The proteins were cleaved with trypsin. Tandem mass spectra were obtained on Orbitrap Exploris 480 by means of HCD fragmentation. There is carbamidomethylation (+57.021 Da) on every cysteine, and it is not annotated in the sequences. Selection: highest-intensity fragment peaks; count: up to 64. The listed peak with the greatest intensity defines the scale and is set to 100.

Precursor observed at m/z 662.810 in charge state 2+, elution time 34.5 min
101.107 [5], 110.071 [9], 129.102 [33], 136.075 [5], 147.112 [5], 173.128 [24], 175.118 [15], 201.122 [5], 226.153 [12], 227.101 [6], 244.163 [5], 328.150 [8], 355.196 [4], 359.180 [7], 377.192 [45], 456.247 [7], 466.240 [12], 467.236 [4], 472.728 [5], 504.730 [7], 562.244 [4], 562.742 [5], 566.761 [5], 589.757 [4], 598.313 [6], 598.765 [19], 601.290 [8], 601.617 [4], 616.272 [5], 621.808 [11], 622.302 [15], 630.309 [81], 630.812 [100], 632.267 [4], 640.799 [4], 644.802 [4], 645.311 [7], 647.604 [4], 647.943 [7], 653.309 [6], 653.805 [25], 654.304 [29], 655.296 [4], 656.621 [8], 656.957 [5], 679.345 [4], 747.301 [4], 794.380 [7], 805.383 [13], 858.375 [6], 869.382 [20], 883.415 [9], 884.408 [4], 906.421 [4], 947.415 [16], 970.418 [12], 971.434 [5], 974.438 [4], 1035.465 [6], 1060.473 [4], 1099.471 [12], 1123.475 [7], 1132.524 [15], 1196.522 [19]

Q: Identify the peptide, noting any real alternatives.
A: {"KPETPAM[Oxidation]YSER": "99%"}

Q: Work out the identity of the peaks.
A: 630.81 parent-CH4SO^2 | 654.30 parent-NH3^2 | 653.81 parent-H2O^2 | 869.38 y7 | 1196.52 y10 | 598.77 y10^2 | 175.12 y1 | 1132.52 y10-CH4SO | 805.38 y7-CH4SO | 970.42 y8 | 1099.47 y9 | 226.15 b2 | 328.15 internal PET | 456.25 b4 | 1035.47 y9-CH4SO | 136.08 Imm-Y | 566.76 y10-CH4SO^2 | 101.11 a1 | 355.20 b3 | 589.76 y10-H2O^2

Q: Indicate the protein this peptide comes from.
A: Thiamine phosphate pyrophosphorylase (BT_0647, Q8AA18, Bacteroides thetaiotaomicron), residues 34 to 44 (shared; other genes: 7).

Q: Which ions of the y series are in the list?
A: y1, y7, y8, y9 and y10.

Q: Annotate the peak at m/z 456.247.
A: m/z 456.247 is due to b4, that is, the first 4 residues (KPET), charge 1+.

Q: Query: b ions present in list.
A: b2, b3 and b4.